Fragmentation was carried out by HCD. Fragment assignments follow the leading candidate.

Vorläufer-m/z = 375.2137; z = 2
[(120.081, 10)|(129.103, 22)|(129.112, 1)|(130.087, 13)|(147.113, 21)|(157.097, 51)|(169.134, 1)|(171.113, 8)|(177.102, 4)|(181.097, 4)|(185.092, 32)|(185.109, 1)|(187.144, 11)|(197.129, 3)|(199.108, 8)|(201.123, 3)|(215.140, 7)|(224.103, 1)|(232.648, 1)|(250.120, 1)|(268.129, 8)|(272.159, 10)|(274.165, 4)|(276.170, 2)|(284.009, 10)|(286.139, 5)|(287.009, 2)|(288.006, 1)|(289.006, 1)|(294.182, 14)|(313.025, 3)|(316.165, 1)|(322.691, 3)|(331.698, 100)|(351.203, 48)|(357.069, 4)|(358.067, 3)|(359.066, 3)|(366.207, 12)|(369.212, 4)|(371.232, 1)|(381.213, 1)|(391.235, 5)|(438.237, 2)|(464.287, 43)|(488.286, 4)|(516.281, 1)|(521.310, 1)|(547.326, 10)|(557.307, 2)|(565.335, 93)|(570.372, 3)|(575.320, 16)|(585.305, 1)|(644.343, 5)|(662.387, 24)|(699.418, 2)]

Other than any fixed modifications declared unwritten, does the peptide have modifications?
No, nothing to report.

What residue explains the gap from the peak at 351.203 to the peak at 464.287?
The step is 113.084; leucine or isoleucine (L/I) has residue mass 113.084 and matches it.

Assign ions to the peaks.
y1 = 147.113 | y2 = 294.182 | y3 = 351.203 | y4 = 464.287 | y4^2 = 232.648 | y5 = 565.335 | y6 = 662.387 | y6^2 = 331.698 | b2 = 185.092 | b3 = 286.139 | y1-H2O = 129.103 | y1-NH3 = 130.087 | y2-H2O = 276.170 | y5-H2O = 547.326 | y5-H2O^2 = 274.165 | y6-H2O^2 = 322.691 | b3-H2O = 268.129 | b4-H2O = 381.213 | b5-H2O = 438.237 | b6-H2O = 585.305 | a2 = 157.097 | precursor-H2O^2 = 366.207 | internal LG = 171.113 | internal PT-H2O = 181.097 | internal TL-CO = 187.144 | internal TL-H2O = 197.129 | internal PT = 199.108 | internal TL = 215.140 | internal TLG = 272.159 | internal PTLG = 369.212 | internal PTLGF = 516.281 | F immonium = 120.081

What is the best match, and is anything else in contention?
SPTLGFK
How sure: 99%

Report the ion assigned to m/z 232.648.
m/z 232.648 = y4^2; the last 4 residues (LGFK), charge 2+.

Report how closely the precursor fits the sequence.
The m/z should be 375.2132 in theory, so the error is +1.2 ppm.

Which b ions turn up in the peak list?
b2 and b3.